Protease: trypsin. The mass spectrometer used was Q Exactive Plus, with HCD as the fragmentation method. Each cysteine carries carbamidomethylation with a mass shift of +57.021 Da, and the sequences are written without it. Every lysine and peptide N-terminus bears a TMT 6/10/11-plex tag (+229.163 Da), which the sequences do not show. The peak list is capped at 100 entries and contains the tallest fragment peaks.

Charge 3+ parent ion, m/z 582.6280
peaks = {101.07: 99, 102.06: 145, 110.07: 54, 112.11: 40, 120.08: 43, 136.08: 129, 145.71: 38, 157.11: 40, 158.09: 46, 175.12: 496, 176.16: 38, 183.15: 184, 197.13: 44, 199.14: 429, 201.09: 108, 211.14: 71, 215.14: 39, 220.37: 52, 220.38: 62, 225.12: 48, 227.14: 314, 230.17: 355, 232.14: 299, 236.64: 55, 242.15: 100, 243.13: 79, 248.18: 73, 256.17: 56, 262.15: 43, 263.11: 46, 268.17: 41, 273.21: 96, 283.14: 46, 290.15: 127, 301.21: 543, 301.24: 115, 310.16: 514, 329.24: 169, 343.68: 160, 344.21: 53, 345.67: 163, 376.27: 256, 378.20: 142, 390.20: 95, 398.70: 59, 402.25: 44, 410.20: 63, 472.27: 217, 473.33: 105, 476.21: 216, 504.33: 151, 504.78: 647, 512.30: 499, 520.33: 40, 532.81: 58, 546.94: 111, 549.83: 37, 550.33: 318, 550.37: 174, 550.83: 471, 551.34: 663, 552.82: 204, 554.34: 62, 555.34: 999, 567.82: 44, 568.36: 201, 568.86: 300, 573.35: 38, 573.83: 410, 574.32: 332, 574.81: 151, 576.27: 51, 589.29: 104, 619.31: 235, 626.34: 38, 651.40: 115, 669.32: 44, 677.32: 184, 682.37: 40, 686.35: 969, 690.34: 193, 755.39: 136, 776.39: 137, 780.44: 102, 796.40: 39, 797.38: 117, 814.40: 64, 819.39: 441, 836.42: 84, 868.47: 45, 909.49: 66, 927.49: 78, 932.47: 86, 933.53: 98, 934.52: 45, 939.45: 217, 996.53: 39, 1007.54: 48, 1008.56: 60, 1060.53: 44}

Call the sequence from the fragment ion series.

In neutral form, the 3+ precursor at m/z 582.6280 has a mass of 1744.862 Da.

y series | from C-terminus | start H2O + H+ (19.018):
y1 175.12: +156.10 = R
y2 290.15: +115.03 = D
y 476.21: +186.06 = perhaps W, or A + D, or E + G (order unknown)
y 589.29: +113.08 = L/I
y 686.35: +97.06 = P
y 814.40: +128.05 = Q
y 927.49: +113.09 = L/I
Whole peptide (MH+) minus the last y ion: 818.38 = a gap, left open

Here is the b series, read from the N-terminus and starting from a proton (1.007):
b1 344.21: +343.20 = N with the terminal +229.16
b2 472.27: +128.06 = Q
b3 619.31: +147.04 = M(+15.99)
b4 690.34: +71.03 = A
b5 819.39: +129.05 = E
b6 932.47: +113.08 = L/I
b7 1060.53: +128.06 = Q

These singly charged ions give only part of the sequence: NQM[+15.9949]AELQPL(186.06 Da)DR. I and L are not distinguished.

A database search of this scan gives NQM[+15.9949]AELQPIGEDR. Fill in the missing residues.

186.06: GE, 186.064 by calculation
The peptide's calculated mass is 1744.862 Da.

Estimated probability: 99%
Labelled peaks:
  101.07 imm. Q
  102.06 imm. E
  157.11 y(1)-H2O
  158.09 y(1)-NH3
  175.12 y(1)
  230.17 intact tag
  268.17 internal PIG
  290.15 y(2)
  343.68 y(6) 2+
  344.21 b(1)
  398.70 y(7)-H2O 2+
  472.27 b(2)
  476.21 y(4)
  589.29 y(5)
  619.31 b(3)
  626.34 b(4)-CH4SO
  669.32 y(6)-NH3
  686.35 y(6)
  690.34 b(4)
  755.39 b(5)-CH4SO
  796.40 y(7)-H2O
  797.38 y(7)-NH3
  814.40 y(7)
  819.39 b(5)
  868.47 b(6)-CH4SO
  927.49 y(8)
  932.47 b(6)
  996.53 b(7)-CH4SO
  1060.53 b(7)